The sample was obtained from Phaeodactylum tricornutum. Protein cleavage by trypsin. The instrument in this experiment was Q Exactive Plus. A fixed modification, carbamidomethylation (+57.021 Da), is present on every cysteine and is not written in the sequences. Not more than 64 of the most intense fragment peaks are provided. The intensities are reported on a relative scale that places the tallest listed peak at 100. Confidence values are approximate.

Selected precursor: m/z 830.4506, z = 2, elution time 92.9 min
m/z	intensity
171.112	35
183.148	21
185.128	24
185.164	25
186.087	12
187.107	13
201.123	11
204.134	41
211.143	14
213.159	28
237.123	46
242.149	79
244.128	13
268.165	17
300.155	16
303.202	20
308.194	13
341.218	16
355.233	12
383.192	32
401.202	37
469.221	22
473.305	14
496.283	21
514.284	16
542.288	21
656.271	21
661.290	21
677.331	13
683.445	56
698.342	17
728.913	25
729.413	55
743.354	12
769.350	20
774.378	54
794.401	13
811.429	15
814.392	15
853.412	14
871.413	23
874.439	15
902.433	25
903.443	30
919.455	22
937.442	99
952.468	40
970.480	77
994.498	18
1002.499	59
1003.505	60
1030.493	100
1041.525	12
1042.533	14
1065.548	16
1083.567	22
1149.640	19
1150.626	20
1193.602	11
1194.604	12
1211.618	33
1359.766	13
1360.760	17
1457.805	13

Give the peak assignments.
237.123 y2; 185.128 b2; 300.155 b3; 401.202 b4; 514.284 b5; 743.354 b7; 814.392 b8; 871.413 b9; 970.480 b10; 1083.567 b11; 1211.618 b12; 383.192 b4-H2O; 952.468 b10-H2O; 1065.548 b11-H2O; 1193.602 b12-H2O; 1194.604 b12-NH3; 341.218 int(VLQ); 355.233 int(LQI)

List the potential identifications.
ALDTINDAGVLQIVAF
P(correct): 99%

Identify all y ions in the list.
y2.